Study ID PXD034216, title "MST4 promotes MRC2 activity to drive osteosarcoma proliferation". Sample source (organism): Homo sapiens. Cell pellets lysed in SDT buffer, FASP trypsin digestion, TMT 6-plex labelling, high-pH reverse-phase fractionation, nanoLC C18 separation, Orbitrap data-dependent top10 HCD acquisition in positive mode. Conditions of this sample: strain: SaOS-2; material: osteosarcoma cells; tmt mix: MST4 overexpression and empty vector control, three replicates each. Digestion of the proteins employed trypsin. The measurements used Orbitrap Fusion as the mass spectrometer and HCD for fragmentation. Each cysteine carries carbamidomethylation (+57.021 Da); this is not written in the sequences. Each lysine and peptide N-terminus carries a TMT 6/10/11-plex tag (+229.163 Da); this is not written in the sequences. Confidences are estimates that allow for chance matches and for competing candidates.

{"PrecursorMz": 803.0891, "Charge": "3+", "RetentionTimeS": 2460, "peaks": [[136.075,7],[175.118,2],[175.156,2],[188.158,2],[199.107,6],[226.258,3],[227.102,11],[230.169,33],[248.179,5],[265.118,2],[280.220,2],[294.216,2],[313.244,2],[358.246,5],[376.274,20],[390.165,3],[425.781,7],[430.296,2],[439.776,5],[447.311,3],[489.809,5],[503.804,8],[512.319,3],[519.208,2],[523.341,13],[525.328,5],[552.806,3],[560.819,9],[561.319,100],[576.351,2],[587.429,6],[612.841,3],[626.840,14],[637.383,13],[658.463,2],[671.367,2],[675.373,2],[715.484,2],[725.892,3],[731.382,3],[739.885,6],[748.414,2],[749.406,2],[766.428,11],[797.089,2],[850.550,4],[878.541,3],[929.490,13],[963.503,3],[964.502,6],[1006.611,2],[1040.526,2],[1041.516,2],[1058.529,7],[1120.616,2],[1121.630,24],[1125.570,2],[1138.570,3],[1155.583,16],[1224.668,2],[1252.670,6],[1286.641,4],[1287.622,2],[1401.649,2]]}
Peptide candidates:
1) KAGYQDMPEYENFK | confident, 99%
Modifications: only the fixed ones; Formula: C101[13C]12H170N21[15N]3O31S; Precursor error: -1.8 ppm; Cleavages seen: 13 of 13; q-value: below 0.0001; Residues the ladder does not order: none
Peak assignments:
561.319 → b6^2
230.169 → tag ion
1121.630 → b6
376.274 → y1
1155.583 → y7
626.840 → b7^2
929.490 → y5
637.383 → y3
523.341 → y2
227.102 → int(PE)
766.428 → y4
503.804 → b5^2
136.075 → imm Y
1058.529 → y6
739.885 → b9^2
199.107 → int(PE-CO)
587.429 → b1
1252.670 → b7
358.246 → b3^2
439.776 → b4^2
850.550 → a4
878.541 → b4
390.165 → int(PEY)
552.806 → b6-NH3^2
658.463 → b2
748.414 → y4-H2O
715.484 → b3
1040.526 → y6-H2O
1224.668 → a7
797.089 → p-H2O^3
1006.611 → b5
1401.649 → y9
294.216 → b1^2
519.208 → int(PEYE)
749.406 → y4-NH3